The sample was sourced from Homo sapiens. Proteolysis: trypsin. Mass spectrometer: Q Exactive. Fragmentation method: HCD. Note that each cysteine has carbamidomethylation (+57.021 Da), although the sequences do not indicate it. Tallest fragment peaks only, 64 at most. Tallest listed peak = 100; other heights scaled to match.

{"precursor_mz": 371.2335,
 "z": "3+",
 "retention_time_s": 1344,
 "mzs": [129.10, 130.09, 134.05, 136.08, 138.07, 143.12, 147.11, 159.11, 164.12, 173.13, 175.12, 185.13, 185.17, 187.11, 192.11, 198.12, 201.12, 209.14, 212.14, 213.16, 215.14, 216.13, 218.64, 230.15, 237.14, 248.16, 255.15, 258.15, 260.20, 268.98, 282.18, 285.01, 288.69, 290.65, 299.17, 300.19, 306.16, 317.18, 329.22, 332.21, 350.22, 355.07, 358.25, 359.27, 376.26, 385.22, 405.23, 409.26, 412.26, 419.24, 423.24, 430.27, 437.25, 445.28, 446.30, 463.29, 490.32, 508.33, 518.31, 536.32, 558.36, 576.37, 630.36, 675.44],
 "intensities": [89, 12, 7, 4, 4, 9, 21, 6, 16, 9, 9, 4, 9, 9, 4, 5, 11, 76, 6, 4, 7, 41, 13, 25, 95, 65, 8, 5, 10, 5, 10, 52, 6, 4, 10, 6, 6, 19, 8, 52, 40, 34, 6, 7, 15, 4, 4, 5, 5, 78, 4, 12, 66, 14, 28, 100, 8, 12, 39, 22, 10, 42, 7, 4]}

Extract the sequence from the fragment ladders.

Precursor m/z 371.2335, charge 3+, neutral mass 1110.679 Da.

y ladder, starting at 19.018 for water plus a proton, read from the C-terminus:
y1 147.11: +128.09 = K
y2 248.16: +101.05 = T
y3 376.26: +128.10 = K
y4 463.29: +87.03 = S
y5 576.37: +113.08 = L/I
y6 675.44: +99.07 = V
Beyond the last y ion, up to the whole peptide (MH+): 436.25 = an unassigned stretch

Starting from a proton (1.007), the b series reads from the N-terminus:
b2 237.14: +236.13 = a gap that may be H + V (this step gives no order)
b3 350.22: +113.08 = L/I
b4 437.25: +87.03 = S
b5 536.32: +99.07 = V

Result: <gap 236.13>LSVLSKTK, incomplete where a mass is shown. Mass does not tell L from I, so L stands for either.

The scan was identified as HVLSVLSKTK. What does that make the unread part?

HV accounts for the 236.13 gap (calc. 236.127).
Its calculated mass is 1110.676 Da, and the precursor gives 1110.679.

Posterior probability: 99%
Marked peaks: y1 at 147.11; y2 at 248.16; y3 at 376.26; y4 at 463.29; y5 at 576.37; y5²⁺ at 288.69; y6 at 675.44; b2 at 237.14; b3 at 350.22; b4 at 437.25; b5 at 536.32; y1-H2O at 129.10; y1-NH3 at 130.09; y2-H2O at 230.15; y3-H2O at 358.25; y4-H2O at 445.28; y5-H2O at 558.36; y6-H2O²⁺ at 329.22; b3-H2O at 332.21; b4-H2O at 419.24; b5-H2O at 518.31; a2 at 209.14; a4 at 409.26; a5 at 508.33; int. SV-CO at 159.11; int. LS-CO at 173.13; int. VL-CO at 185.17; int. SV at 187.11; int. SK-H2O at 198.12; int. LS at 201.12; int. VL at 213.16; int. SK at 216.13; int. VLS-H2O at 282.18; int. SKT-H2O at 299.17; int. VLS at 300.19; int. SKT at 317.18; int. LSKT at 430.27